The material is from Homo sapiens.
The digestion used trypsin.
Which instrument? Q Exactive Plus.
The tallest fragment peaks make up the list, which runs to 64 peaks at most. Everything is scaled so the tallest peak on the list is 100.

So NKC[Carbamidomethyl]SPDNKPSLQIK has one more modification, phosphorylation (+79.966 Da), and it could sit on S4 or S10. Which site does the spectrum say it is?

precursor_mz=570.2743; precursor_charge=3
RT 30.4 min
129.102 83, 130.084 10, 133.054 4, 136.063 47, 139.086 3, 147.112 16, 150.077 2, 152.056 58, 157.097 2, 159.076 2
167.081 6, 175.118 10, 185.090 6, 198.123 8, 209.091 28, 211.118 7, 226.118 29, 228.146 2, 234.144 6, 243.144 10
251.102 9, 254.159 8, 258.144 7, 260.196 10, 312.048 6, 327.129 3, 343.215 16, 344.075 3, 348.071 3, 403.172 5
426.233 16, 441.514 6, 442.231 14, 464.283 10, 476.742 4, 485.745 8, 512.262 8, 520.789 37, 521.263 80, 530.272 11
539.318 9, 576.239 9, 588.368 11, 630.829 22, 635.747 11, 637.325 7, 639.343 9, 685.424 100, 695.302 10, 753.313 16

A modification at S4 accounts for y6++ at 343.215, y5+ at 588.368 and y6+ at 685.424, whereas one at S10 does not. The modification is located at S4, i.e. NKC[Carbamidomethyl]S[Phospho]PDNKPSLQIK.

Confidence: 0.99
Annotated peaks: [(129.102, "y1-H2O+"), (130.084, "y1-NH3+"), (147.112, "y1+"), (226.118, "b2-NH3+"), (243.144, "b2+"), (260.196, "y2+"), (327.129, "int PDN"), (343.215, "y6++"), (403.172, "b3+"), (426.233, "int PSLQ"), (464.283, "y8++"), (539.318, "int PSLQI"), (588.368, "y5+"), (685.424, "y6+")]